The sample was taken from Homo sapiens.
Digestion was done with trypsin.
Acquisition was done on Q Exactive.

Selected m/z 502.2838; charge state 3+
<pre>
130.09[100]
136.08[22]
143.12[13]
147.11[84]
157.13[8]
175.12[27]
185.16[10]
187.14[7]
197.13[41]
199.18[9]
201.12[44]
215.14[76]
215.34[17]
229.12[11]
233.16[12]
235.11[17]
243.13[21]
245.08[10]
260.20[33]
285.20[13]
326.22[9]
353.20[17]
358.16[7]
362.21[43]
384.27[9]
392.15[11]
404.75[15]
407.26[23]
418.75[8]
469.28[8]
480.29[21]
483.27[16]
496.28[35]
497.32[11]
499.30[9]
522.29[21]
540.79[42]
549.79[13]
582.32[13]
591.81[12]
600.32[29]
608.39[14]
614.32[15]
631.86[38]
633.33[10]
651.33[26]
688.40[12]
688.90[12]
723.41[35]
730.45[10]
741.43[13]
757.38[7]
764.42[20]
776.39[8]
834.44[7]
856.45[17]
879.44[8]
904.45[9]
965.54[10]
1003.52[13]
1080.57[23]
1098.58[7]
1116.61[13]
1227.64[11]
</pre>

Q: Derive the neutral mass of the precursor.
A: The m/z less the proton mass (1.00728), all multiplied by 3, is 1503.830 Da.

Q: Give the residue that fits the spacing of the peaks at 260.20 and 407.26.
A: The two peaks differ by 147.06; this matches phenylalanine (F), residue mass 147.07.

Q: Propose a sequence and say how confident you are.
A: ELVRKDLQ[+0.9840]N[+0.9840]FLK
P(correct): 0.99
Close rivals: nothing close

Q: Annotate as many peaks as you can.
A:
| m/z | ion |
|---|---|
| 130.09 | y1-NH3 |
| 147.11 | y1 |
| 201.12 | int. DL-CO |
| 215.14 | a2 |
| 229.12 | int. DL |
| 243.13 | b2 |
| 245.08 | int. Q[+0.9840]N[+0.9840] |
| 260.20 | y2 |
| 285.20 | int. RK |
| 358.16 | int. DLQ[+0.9840] |
| 362.21 | b6-H2O++ |
| 384.27 | int. VRK |
| 392.15 | int. Q[+0.9840]N[+0.9840]F |
| 407.26 | y3 |
| 418.75 | b7-H2O++ |
| 480.29 | b4-H2O |
| 483.27 | b8-H2O++ |
| 496.28 | precursor-H2O+++ |
| 499.30 | int. VRKD |
| 522.29 | y4 |
| 540.79 | b9-H2O++ |
| 549.79 | b9++ |
| 582.32 | y9++ |
| 608.39 | b5-H2O |
| 614.32 | b10-H2O++ |
| 631.86 | y10++ |
| 651.33 | y5 |
| 688.40 | y11++ |
| 688.90 | y11++ isotope |
| 723.41 | b6-H2O |
| 741.43 | b6 |
| 764.42 | y6 |
| 879.44 | y7 |
| 965.54 | b8-H2O |
| 1080.57 | b9-H2O |
| 1098.58 | b9 |
| 1227.64 | b10-H2O |

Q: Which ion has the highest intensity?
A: m/z 130.09, ion y1-NH3, the last residue (K), charge 1+ after loss of ammonia.